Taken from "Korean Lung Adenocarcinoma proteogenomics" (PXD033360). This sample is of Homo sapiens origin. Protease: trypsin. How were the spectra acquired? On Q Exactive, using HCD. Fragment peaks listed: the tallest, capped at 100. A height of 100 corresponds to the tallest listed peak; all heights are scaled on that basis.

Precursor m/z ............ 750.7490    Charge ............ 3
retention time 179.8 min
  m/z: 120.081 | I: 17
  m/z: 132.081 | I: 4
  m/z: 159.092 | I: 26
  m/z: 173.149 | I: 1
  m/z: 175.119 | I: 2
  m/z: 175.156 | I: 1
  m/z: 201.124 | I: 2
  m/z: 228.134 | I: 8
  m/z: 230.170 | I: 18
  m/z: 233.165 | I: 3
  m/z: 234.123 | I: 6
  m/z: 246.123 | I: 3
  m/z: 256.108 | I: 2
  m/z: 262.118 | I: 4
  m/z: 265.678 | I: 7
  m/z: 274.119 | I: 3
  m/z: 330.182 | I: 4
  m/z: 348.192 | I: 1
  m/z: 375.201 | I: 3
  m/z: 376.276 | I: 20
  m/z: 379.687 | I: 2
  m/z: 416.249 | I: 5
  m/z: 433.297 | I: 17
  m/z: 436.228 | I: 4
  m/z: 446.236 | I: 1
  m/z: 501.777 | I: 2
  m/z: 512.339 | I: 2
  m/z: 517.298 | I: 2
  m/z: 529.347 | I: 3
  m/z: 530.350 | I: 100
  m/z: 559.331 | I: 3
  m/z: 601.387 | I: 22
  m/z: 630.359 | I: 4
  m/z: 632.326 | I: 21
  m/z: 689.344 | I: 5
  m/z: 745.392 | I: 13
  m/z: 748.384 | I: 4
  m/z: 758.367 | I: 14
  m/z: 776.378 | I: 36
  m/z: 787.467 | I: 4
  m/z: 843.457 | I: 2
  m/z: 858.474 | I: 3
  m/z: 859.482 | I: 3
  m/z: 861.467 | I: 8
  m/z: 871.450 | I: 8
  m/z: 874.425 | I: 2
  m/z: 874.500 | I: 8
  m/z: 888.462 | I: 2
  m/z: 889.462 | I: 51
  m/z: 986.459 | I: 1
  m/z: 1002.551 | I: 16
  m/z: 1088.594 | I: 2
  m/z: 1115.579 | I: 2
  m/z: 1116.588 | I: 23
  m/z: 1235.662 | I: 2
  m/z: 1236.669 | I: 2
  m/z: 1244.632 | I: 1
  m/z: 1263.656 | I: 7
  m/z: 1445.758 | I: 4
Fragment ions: {"y1": 376.28, "y2": 433.30, "y3": 530.35, "y3^2": 265.68, "y4": 601.39, "y5": 787.47, "y6": 874.50, "b1": 416.25, "b2": 517.30, "b3": 632.33, "b4": 689.34, "b5": 776.38, "b6": 889.46, "b7": 1002.55, "b8": 1116.59, "b9": 1263.66, "y3-H2O": 512.34, "y14-H2O^2": 858.47, "b5-H2O": 758.37, "b6-H2O": 871.45, "b11-H2O": 1445.76, "a5": 748.38, "a6": 861.47, "a8": 1088.59, "a9": 1235.66, "int SI": 201.12, "int IN": 228.13, "int NF-CO": 234.12, "int SW-CO": 246.12, "int SW-H2O": 256.11, "int NF": 262.12, "int SW": 274.12, "int FIS-H2O": 330.18, "int FIS": 348.19, "int INF": 375.20, "immonium F": 120.08, "immonium W": 159.09, "whole tag": 230.17, "a9+i": 1236.67}
What it could be:
  (tmt)-WTDGSIINFISWAPGK(tmt)	very high, 99%
PTMs: a TMT 6/10/11-plex tag on the N-terminus and a TMT 6/10/11-plex tag on K16
Calculated mass: 2249.2250 Da
Precursor mass error: +0.1 ppm
Matched intensity: 89%
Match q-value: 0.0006
Taxon: Homo sapiens
Observed mass: 2249.225 Da
Order taken from the database: none